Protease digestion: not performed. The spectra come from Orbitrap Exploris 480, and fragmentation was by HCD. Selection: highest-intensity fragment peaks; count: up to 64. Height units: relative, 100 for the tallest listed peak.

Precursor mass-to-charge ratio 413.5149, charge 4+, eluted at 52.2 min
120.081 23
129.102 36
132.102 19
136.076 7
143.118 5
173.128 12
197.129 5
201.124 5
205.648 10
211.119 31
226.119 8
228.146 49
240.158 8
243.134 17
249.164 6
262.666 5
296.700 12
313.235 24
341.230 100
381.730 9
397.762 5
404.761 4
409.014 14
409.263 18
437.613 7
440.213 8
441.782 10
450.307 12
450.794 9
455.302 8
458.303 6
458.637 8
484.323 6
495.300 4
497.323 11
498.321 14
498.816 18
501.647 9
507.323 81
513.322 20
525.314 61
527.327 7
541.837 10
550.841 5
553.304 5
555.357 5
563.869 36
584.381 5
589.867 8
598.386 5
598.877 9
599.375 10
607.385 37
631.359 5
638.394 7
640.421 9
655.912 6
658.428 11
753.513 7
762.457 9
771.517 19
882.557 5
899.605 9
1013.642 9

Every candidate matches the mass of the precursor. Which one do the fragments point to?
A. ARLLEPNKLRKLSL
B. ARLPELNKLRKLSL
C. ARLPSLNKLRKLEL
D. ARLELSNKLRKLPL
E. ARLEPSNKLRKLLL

Candidate C.

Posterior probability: 0.99
Fragment ions: 132.102 [y1]; 173.128 [SL-CO internal]; 201.124 [SL internal]; 211.119 [b2-NH3]; 228.146 [b2]; 243.134 [y2-H2O]; 313.235 [a3]; 341.230 [b3]; 409.014 [precursor-H2O^4]; 409.263 [precursor-NH3^4]; 437.613 [y11^3]; 450.307 [y7^2]; 497.323 [a5]; 498.321 [y8-H2O^2]; 498.816 [y8-NH3^2]; 507.323 [y8^2]; 525.314 [b5]; 527.327 [RKLE internal]; 555.357 [y9-NH3^2]; 563.869 [y9^2]; 598.386 [y10-H2O^2]; 598.877 [y10-NH3^2]; 599.375 [y10-NH3^2 M+1]; 607.385 [y10^2]; 638.394 [b6]; 640.421 [y5-H2O]; 655.912 [y11^2]; 658.428 [y5]; 771.517 [y6]; 899.605 [y7]; 1013.642 [y8]